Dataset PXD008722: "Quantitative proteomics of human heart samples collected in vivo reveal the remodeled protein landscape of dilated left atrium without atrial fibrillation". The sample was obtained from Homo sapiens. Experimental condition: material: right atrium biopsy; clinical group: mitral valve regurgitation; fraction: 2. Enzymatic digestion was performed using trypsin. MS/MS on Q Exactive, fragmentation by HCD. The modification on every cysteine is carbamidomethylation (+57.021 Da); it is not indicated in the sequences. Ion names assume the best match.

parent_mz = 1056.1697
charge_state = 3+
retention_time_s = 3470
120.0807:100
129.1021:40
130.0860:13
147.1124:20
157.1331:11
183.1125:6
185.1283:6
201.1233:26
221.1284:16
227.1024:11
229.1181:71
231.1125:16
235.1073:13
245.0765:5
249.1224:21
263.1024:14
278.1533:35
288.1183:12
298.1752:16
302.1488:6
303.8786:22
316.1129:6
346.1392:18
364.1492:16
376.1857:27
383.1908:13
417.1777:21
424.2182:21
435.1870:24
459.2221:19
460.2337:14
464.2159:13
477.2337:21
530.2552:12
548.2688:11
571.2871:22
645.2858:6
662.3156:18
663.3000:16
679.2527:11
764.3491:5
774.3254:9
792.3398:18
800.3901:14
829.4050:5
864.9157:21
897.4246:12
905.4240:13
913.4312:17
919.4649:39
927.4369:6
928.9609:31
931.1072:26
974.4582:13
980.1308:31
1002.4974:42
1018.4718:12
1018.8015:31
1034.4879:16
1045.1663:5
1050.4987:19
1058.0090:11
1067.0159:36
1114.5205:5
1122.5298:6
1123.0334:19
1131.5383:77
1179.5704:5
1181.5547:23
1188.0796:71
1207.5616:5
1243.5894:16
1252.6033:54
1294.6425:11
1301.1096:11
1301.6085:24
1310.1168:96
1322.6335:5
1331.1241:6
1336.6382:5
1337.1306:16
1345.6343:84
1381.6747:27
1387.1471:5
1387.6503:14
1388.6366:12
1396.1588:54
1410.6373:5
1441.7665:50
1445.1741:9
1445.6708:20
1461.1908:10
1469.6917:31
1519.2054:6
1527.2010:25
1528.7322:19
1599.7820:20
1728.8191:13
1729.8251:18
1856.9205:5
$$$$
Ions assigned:
120.0807,immonium F
129.1021,y1-H2O+
130.0860,y1-NH3+
147.1124,y1+
201.1233,a2+
221.1284,internal FT-CO
229.1181,b2+
231.1125,internal FT-H2O
235.1073,internal FS
245.0765,internal DQ[+0.9840]
249.1224,internal FT
263.1024,internal DF
278.1533,y2+
288.1183,internal TAD
316.1129,internal ADQ[+0.9840]
346.1392,internal DFT-H2O
364.1492,internal DFT
376.1857,b3+
435.1870,internal DFTA
459.2221,b4-H2O+
460.2337,y8++
464.2159,y4+
477.2337,b4+
530.2552,b5-H2O+
548.2688,b5+
645.2858,b6-H2O+
662.3156,y6+
663.3000,b6+
764.3491,a7+
774.3254,b7-H2O+
792.3398,b7+
800.3901,y14++
864.9157,y15++
905.4240,b8+
919.4649,y8+
928.9609,y16++
931.1072,y24+++
980.1308,y25+++
1002.4974,y17++
1018.4718,y26+++
1018.8015,y26+++ isotope
1050.4987,p-NH3+++
1058.0090,b18-H2O++
1122.5298,y19-H2O++
1123.0334,y19-NH3++
1131.5383,y19++
1179.5704,y20-NH3++
1181.5547,y10+
1188.0796,y20++
1243.5894,y21-H2O++
1252.6033,y21++
1294.6425,y11+
1301.1096,y22-H2O++
1301.6085,b22++
1310.1168,y22++
1336.6382,y23-H2O++
1337.1306,y23-NH3++
1345.6343,y23++
1381.6747,y12+
1387.1471,y24-H2O++
1387.6503,y24-NH3++
1396.1588,y24++
1445.1741,b25++
1445.6708,b25++ isotope
1461.1908,y25-NH3++
1469.6917,y25++
1527.2010,y26++
1528.7322,y13+
1599.7820,y14+
1728.8191,y15+
1729.8251,y15+ isotope
1856.9205,y16+
Putative peptide: IDFTADQ[+0.9840]IEEFKEAFSLFDRTPTGEMK, 99%
Mods: deamidation on Q7
Calculated mass: 3165.4852 Da
Bonds covered: 22 of 26
Protein: Myosin light chain 4 (MYL4, P12829)
Position in protein: 46-72